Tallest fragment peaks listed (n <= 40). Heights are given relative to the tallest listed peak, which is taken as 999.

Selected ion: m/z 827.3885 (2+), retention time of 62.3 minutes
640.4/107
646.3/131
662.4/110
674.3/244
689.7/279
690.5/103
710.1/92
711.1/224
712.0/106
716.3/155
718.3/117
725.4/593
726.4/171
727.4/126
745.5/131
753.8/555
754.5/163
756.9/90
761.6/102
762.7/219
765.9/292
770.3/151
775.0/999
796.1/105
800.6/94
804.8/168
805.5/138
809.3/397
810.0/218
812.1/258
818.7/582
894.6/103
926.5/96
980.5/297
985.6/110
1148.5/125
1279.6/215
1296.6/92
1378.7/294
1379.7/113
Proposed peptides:
* NKDGFRDFPAMVQE 0.99
Mods: none
Molecular formula: C72H108N20O23S
Error: +0.5 ppm
Explained intensity: 32%
Bonds covered: 8 of 13
Protein: Lysosomal alpha-glucosidase (GAA, P10253)
Residues: 417-430
Observed mass: 1652.762 Da
Residues the ladder does not order: K2-D3, G4-R6, D7-F8, P9-A10
What each peak is: 818.7 -> prec-H2O²⁺, 753.8 -> b13²⁺, 980.5 -> b8, 1378.7 -> b12, 674.3 -> y6, 1279.6 -> b11, 770.3 -> y13²⁺, 1148.5 -> b10, 718.3 -> b6, 1379.7 -> b12 13C, 1296.6 -> y11

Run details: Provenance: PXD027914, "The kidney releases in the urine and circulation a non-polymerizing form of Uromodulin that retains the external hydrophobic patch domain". Biological source: Homo sapiens. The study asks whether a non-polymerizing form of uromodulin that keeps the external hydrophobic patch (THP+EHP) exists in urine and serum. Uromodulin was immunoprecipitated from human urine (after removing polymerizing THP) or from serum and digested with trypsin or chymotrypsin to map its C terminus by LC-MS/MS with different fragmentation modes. Proteolysis was carried out with chymotrypsin. Ion dissociation was performed by CID. Fragment m/z values are accurate only to about 0.5.